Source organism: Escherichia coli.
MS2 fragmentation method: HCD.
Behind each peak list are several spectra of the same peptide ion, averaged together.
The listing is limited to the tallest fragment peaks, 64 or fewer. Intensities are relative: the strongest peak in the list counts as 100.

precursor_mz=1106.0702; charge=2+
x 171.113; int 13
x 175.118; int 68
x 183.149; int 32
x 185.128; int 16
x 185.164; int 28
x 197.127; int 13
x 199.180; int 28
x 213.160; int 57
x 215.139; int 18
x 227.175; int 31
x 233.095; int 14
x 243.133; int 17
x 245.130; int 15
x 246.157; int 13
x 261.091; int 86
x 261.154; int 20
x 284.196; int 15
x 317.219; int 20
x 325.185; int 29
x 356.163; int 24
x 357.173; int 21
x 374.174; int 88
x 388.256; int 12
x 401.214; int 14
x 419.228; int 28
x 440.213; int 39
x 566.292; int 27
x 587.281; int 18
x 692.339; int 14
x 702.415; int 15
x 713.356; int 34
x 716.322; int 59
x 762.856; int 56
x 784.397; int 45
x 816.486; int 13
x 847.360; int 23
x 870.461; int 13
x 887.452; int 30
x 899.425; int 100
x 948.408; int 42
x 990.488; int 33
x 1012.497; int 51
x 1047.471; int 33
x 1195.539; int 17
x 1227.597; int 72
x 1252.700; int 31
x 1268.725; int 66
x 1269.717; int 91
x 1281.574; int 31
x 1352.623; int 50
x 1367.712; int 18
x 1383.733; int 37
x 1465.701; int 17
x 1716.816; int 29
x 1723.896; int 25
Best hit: VLAPIN(deam)DFINTLN(deam)AFFSAGGK (0.95)
PTMs: deamidation on N6 and deamidation on N13; Calculated monoisotopic mass: 2210.1259 Da; Share of listed intensity explained: 27%; Bond coverage: 10 of 20; Stretches of unproven order: V1-L2, P4-I9, N10-T11, S17-A18, G19-K21
Annotation: 185.164 [a2], 213.160 [b2], 261.154 [y3], 284.196 [b3], 401.214 [y5-18], 419.228 [y5], 566.292 [y6], 713.356 [y7], 784.397 [y8], 899.425 [y9], 1012.497 [y10], 1227.597 [y12]